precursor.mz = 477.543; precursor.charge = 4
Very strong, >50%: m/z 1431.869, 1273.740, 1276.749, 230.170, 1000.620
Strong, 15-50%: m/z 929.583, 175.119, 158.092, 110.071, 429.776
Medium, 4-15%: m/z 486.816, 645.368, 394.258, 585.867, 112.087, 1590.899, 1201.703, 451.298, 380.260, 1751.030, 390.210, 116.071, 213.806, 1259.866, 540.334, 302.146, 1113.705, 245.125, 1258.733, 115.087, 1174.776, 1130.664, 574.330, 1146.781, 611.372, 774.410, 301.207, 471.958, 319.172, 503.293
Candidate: [TMT6plex]-K[TMT6plex]K[TMT6plex]ETITESAGR
Probability: 90%
PTMs: a TMT 6/10/11-plex tag on the N-terminus, a TMT 6/10/11-plex tag on K1 and a TMT 6/10/11-plex tag on K2; Molecular formula: C74[13C]12H150N19[15N]3O25; Calculated mass: 1906.1456 Da; Matched intensity: 21%; Bonds covered: 3 of 10; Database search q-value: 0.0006; Protein: Calcium load-activated calcium channel (TMCO1, Q9UM00); Taxon: Homo sapiens; Neutral mass: 1906.143 Da; Order taken from the database: K1-T4, I5-E7, S8-G10
Ions assigned:
imm(R-NH3): 112.087
y_1-NH3: 158.092
y_1: 175.119
intact tag: 230.170
y_6-NH3++: 302.146
y_4: 390.210
a_4: 1146.781
b_4: 1174.776

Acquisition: Organism(s): Homo sapiens. Experimental condition: material: esophageal biopsy; multiplexed: Barrett's esophagus, paired adjacent normal and non-Barrett's control biopsies. Digestion was done with trypsin. Measured on Q Exactive HF-X. Fragment peaks have been charge-reduced to 1+ wherever their charge could be determined.